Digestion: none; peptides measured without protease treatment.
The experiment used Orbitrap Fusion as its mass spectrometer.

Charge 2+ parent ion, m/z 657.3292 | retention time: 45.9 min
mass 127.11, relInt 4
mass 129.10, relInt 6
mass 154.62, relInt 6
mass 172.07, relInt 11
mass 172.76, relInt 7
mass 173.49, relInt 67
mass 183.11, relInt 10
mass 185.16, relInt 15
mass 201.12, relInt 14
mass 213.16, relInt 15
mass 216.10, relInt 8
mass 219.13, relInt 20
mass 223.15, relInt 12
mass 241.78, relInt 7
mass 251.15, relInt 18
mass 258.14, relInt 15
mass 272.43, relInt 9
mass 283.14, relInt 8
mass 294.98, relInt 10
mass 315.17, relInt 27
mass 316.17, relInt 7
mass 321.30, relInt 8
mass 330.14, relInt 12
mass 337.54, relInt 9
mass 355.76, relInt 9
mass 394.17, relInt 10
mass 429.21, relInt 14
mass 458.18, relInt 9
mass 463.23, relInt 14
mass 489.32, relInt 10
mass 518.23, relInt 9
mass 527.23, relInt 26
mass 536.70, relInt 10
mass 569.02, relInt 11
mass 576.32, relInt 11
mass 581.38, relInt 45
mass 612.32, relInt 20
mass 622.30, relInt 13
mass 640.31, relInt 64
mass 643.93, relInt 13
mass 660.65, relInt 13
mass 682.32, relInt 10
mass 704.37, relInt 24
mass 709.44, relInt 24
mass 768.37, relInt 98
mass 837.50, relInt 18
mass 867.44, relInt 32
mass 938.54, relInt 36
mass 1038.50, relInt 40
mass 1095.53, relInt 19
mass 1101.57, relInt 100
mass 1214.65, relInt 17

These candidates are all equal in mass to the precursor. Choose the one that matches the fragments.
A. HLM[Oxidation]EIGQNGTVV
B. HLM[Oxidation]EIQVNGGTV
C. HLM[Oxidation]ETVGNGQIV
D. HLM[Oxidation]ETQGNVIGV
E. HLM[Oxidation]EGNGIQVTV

HLM[Oxidation]EIQVNGGTV, candidate B. b and y ions matched to peaks: 3 for A, 8 for B, 2 for C, 2 for D and 4 for E.

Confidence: secure
Explained peaks: y2-H2O 201.12 | int(GGT) 216.10 | y2 219.13 | a2 223.15 | b2 251.15 | y3-H2O 258.14 | y4-H2O 315.17 | int(NGGT) 330.14 | y5-H2O 429.21 | b4-CH4SO 463.23 | int(M[Oxidation]EIQ) 518.23 | b4 527.23 | b5-CH4SO 576.32 | a5 612.32 | b5-H2O 622.30 | b5 640.31 | b6-CH4SO 704.37 | b6 768.37 | b7 867.44 | b9 1038.50 | b10 1095.53